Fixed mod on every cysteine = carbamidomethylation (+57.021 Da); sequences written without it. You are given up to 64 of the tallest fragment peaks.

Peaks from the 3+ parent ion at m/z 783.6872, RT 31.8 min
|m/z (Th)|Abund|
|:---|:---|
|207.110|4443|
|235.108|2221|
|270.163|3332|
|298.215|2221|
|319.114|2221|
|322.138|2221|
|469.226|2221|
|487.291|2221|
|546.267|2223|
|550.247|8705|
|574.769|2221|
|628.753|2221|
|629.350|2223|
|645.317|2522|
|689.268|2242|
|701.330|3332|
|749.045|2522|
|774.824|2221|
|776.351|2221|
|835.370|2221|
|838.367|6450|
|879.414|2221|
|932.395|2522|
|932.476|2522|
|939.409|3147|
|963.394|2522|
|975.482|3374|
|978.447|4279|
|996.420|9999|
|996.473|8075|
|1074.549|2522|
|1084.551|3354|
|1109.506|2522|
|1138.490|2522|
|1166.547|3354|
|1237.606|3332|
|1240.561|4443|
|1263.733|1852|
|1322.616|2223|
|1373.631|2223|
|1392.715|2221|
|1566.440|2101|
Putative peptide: AYSDLLACSMAGLGTNDSSLM[Oxidation]R
Confidence: 90%
Modified residues: oxidation on M21 | Molecular formula: C95H157N27O36S3 | Monoisotopic mass: 2348.0447 Da | Precursor error: -2.1 ppm | Backbone bonds with an ion: 9 of 21 | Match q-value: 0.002 | Source protein: Annexin (T265_08893, A0A074Z7L5) | Residues: 285-306 | Precursor neutral mass: 2348.040 Da | Order taken from the database: A1-Y2, D4-L5, L6-M10, N16-R22
Assignments: 207.110 -> a2 | 235.108 -> b2 | 322.138 -> b3 | 546.267 -> y10-18(2+) | 550.247 -> b5 | 574.769 -> y11-18(2+) | 645.317 -> b6-18 | 838.367 -> y7 | 939.409 -> y8 | 978.447 -> y9-18 | 996.420 -> y9 | 1109.506 -> y10 | 1166.547 -> y11 | 1237.606 -> y12

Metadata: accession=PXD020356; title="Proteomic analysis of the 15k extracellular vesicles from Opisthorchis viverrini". The sample was sourced from Opisthorchis viverrini. Recorded for this sample: material: extracellular vesicles pelleting at 15,000 g (microvesicles); extract: EV cargo (luminal) proteins. Proteolysis was carried out with trypsin. Data were collected on TripleTOF 6600.